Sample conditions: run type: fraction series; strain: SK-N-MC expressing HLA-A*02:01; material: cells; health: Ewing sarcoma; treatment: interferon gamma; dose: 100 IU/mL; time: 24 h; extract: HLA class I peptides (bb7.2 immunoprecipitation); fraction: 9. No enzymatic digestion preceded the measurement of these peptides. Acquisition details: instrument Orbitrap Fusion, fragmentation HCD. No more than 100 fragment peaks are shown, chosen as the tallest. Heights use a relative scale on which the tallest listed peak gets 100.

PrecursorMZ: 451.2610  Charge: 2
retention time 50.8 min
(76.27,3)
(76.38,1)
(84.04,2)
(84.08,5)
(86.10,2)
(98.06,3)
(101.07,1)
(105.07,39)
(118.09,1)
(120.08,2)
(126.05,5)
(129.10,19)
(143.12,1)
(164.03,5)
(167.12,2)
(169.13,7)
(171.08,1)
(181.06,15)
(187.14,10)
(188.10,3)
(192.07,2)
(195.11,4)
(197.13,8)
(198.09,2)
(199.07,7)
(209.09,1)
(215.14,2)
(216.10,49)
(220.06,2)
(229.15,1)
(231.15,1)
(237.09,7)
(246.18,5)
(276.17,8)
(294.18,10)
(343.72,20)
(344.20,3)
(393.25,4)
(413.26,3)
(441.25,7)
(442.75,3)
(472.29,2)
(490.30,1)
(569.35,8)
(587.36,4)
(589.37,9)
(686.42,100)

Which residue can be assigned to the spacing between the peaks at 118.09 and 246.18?
The match is lysine (K): gap 128.09, residue mass 128.09.

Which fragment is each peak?
- 118.09: y(1) +V
- 246.18: y(2) +K
- 393.25: y(3) +F
- 589.37: y(5) +PV
- 686.42: y(6) +P
- 343.72: y(6)++
- 216.10: b(2) +SQ
- 229.15: y(2)-NH3
- 198.09: b(2)-H2O
- 199.07: b(2)-NH3
- 188.10: a(2)
- 442.75: precursor-NH3++
- 167.12: internal PP-CO
- 169.13: internal PV-CO
- 195.11: internal PP
- 197.13: internal PV
- 276.17: internal FK
- 294.18: internal PPV
- 344.20: internal PVF
- 441.25: internal PPVF
- 472.29: internal PVFK
- 569.35: internal PPVFK
- 84.04: immonium Q-NH3
- 84.08: immonium K-NH3
- 101.07: immonium Q
- 120.08: immonium F

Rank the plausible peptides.
SQPPVFKV
Assignment confidence: very high, 99%

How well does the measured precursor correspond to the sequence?
Against the calculated m/z of 451.2607, the error is +0.6 ppm.

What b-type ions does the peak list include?
b2.

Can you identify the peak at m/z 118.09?
m/z: 118.09 | Ion: y(1) | Description: the last residue (V), charge 1+

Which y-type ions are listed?
y1, y2, y3, y5 and y6.